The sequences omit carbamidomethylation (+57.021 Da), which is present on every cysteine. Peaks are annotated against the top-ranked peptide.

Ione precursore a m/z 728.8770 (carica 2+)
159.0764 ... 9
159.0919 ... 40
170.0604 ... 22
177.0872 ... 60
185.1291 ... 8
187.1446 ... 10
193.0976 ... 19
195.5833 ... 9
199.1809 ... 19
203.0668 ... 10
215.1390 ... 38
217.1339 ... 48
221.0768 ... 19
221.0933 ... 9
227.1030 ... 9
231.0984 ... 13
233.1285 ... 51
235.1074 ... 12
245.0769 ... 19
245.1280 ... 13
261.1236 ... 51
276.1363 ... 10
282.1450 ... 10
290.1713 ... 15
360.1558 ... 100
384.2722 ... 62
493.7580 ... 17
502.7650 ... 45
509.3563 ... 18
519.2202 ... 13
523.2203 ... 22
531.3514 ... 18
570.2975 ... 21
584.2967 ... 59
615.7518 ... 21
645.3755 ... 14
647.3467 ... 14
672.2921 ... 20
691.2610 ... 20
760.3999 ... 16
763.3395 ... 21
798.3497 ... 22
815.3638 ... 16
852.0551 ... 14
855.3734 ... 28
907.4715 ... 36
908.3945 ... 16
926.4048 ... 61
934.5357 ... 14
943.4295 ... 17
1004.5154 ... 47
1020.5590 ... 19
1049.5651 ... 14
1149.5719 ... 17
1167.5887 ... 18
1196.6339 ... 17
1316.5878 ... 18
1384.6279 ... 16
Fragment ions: 177.09 -> y2+, 290.17 -> y3+, 531.35 -> y5+, 934.54 -> y9+, 1049.57 -> y10+, 1196.63 -> y11+, 647.35 -> y12++, 261.12 -> b2+, 523.22 -> b4+, 798.35 -> b6+, 855.37 -> b7+, 926.40 -> b8+, 1167.59 -> b10+, 584.30 -> b10++, 159.08 -> y2-H2O+, 908.39 -> b8-H2O+, 1149.57 -> b10-H2O+, 233.13 -> a2+, 360.16 -> int PFD
Peptide: YPFDFQGAKIITG - 99%
Modifications: none; Elemental formula: C70H101N15O19; Theoretical neutral mass: 1455.7398 Da; Error: -0.3 ppm; Bond coverage: 9 of 12; Protein: Ectonucleoside triphosphate diphosphohydrolase 1 (Entpd1, P55772); Protein positions: 159-171

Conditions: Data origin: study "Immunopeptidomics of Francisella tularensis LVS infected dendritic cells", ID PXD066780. Undigested sample; no protease applied. MS instrument: Q Exactive.